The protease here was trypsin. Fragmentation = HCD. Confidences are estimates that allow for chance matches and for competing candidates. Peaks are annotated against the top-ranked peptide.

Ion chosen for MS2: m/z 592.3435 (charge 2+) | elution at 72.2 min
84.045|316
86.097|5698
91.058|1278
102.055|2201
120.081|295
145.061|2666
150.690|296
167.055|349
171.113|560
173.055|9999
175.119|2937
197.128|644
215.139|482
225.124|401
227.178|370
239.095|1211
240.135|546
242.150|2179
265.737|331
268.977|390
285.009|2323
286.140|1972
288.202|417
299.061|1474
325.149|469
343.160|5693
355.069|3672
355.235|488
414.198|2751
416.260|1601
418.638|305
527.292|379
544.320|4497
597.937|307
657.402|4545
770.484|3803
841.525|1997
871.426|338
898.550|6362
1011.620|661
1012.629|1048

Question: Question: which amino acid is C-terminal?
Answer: Arginine [R].

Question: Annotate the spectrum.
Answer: 175.119 y1 +R; 288.202 y2 +L; 416.260 y3 +Q; 544.320 y4 +Q; 657.402 y5 +L; 770.484 y6 +L; 841.525 y7 +A; 898.550 y8 +G; 173.055 b1 +(carb)-E; 286.140 b2 +I; 343.160 b3 +G; 414.198 b4 +A; 325.149 b3-H2O; 145.061 a1; 171.113 int(IG); 242.150 int(LQ); 355.235 int(LLQ); 84.045 E-H2O immonium; 86.097 L/I immonium; 102.055 E immonium

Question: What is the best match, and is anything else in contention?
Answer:
1. (carb)-EIGALLQQLR [99%]

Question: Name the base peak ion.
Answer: Peak m/z 173.055 -> b1: the first residue (E), charge 1+.